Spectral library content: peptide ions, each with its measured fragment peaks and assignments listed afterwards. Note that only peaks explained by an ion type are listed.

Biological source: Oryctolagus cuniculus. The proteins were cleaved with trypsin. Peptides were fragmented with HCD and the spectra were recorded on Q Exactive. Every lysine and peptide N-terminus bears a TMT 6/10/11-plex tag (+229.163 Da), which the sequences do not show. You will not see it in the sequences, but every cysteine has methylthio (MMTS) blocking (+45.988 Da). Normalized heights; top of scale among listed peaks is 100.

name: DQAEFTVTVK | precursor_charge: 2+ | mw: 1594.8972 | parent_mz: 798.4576
peak;MZ;RA;Ion
1;1020.511;31;b7
2;820.399;41;b5
3;673.335;66;b4
4;576.390;57;y3
5;475.345;37;y2
6;473.255;44;b2
7;376.276;71;y1
8;345.197;78;b1
9;230.170;100;tag ion
Est. probability: 99%

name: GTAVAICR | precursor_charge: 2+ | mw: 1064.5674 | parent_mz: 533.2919
peak;MZ;RA;Ion
1;779.388;7;y7
2;742.465;15;b6
3;678.344;8;y6
4;629.382;100;b5
5;607.302;6;y5
6;601.387;10;a5
7;558.345;69;b4
8;530.350;16;a4
9;459.276;50;b3
10;437.200;8;y3
11;431.282;10;a3
12;420.172;7;y3-NH3
13;388.239;12;b2
14;343.199;6;internal TAVA
15;324.115;11;y2
16;307.089;30;y2-NH3
17;287.192;9;b1
18;230.170;37;tag ion
19;175.119;92;y1
20;158.092;25;y1-NH3
21;112.087;20;immonium R-NH3
Est. probability: 99%